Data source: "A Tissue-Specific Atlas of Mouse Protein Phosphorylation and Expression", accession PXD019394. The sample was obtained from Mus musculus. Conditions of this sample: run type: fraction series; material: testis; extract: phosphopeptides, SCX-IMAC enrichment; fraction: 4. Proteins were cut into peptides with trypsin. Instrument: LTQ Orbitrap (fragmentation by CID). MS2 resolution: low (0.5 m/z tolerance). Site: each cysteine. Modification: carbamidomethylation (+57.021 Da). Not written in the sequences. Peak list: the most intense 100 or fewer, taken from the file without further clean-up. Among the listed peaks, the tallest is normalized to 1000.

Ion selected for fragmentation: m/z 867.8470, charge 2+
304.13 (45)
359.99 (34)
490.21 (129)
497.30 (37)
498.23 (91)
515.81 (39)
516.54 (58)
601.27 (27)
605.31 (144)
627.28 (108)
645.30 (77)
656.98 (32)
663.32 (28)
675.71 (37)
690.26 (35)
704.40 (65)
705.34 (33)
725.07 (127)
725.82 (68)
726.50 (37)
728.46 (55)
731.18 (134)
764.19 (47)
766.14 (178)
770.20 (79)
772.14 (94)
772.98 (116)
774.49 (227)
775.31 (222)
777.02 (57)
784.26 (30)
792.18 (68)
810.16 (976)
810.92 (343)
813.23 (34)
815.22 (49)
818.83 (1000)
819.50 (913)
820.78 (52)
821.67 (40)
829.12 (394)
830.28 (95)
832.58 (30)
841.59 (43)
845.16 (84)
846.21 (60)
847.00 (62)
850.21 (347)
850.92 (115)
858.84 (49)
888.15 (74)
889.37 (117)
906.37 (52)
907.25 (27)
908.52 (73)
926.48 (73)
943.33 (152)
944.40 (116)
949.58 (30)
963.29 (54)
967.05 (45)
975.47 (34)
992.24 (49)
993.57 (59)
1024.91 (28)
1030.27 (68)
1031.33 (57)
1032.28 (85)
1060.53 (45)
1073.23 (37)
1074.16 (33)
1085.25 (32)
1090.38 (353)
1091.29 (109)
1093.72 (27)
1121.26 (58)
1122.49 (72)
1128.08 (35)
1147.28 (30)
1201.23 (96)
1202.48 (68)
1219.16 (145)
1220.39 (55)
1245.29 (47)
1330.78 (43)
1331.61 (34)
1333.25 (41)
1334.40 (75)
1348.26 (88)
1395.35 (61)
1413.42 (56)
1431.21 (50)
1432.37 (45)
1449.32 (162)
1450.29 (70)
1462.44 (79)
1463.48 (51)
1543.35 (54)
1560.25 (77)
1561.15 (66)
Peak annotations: y2+ (304.13); y3+ (490.21); b5-H2O+ (498.23); y4+ (605.31); b6-H2O+ (627.28); b6+ (645.30); y6-H3PO4+ (731.18); y5+ (772.14); b7-H2O+ (774.49); precursor-H3PO4++ (818.83); y6+ (829.12); y6+ M+1 (830.28); y7-H3PO4+ (845.16); b8-NH3+ (889.37); b8+ (906.37); b8+ M+1 (907.25); y7+ (943.33); y7+ M+1 (944.40); b9+ (963.29); b10-H3PO4+ (1032.28); y8+ (1090.38); y8+ M+1 (1091.29); y9+ (1219.16); b11+ (1245.29); y10+ (1348.26); b12-H2O+ (1413.42); y11+ (1449.32); y11+ M+1 (1450.29); b13-H3PO4+ (1462.44); b13-H3PO4+ M+1 (1463.48)
Peptide: SVVTEEFNGS[Phospho]DWER [fairly confident]
Modifications: phosphorylation on S10
Mass error: -8.0 ppm
Backbone bonds with an ion: 10 of 13
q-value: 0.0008
Measured neutral mass: 1733.679 Da